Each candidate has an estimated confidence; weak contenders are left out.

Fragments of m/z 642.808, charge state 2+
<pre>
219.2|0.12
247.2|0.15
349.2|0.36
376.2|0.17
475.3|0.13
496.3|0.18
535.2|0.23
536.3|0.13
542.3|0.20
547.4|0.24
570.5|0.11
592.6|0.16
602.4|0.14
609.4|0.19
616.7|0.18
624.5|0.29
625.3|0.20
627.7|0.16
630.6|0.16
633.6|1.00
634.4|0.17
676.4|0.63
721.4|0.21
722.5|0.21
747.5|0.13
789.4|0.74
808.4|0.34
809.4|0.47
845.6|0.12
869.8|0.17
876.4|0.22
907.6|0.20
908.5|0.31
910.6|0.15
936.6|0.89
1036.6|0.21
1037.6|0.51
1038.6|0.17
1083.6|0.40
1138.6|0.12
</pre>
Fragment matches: y5 at 547.4, y6 +E at 676.4, y7 +I at 789.4, y8 +F at 936.6, y9 +F at 1083.6, y9²⁺ at 542.3, b3 +NSF at 349.2, b4 +F at 496.3, b5 +I at 609.4, b8 +EN(+0.98)G at 910.6, b10 +EV at 1138.6, b6-NH3 at 721.4, p-H2O²⁺ at 633.6
Call: NSFFIEN(+0.98)GEVK, tentative

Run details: Recorded for this sample: medium: YCFA medium. The peptides result from digestion with trypsin. How were the ions fragmented? By CID. MS2 resolution: low (0.5 m/z tolerance).